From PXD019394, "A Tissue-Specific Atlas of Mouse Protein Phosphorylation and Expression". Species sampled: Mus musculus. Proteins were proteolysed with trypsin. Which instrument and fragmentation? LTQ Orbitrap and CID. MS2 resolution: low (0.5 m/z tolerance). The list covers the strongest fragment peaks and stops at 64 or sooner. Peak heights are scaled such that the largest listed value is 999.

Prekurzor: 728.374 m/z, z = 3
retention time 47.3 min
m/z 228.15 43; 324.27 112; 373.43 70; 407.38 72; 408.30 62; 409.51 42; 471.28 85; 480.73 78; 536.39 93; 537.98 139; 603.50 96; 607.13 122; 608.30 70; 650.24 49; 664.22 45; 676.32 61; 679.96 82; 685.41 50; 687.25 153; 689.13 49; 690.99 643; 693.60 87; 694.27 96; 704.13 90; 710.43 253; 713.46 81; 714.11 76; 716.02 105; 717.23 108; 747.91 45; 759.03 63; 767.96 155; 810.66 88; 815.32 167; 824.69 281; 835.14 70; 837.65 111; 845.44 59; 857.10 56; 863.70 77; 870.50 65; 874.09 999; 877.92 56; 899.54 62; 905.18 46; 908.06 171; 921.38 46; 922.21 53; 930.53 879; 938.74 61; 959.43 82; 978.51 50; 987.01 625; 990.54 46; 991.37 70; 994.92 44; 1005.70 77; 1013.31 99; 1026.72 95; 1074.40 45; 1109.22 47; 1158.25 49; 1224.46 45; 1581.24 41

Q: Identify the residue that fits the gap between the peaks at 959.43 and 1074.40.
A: A difference of 114.97 is observed; it matches aspartate (D), residue mass 115.03.

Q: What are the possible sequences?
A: LPLIVIDDDDDGSPDLKNTK - 99%

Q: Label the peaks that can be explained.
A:
  874.09 y16++
  930.53 y17++
  690.99 y19+++
  987.01 y18++
  824.69 y15++
  710.43 y13++
  815.32 y7 or y15-H2O++
  767.96 y14++
  537.98 y10++
  324.27 b3
  603.50 y5
  1026.72 y19-H2O++
  536.39 b5
  959.43 y9
  759.03 y14-H2O++
  1074.40 y10
  1224.46 b11

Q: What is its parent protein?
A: Germ cell nuclear acidic protein (Gcna, A0A1D9BZF0), residues 106 to 125.

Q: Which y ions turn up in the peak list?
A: y5, y9, y10, y13, y14, y15, y16, y17, y18 and y19.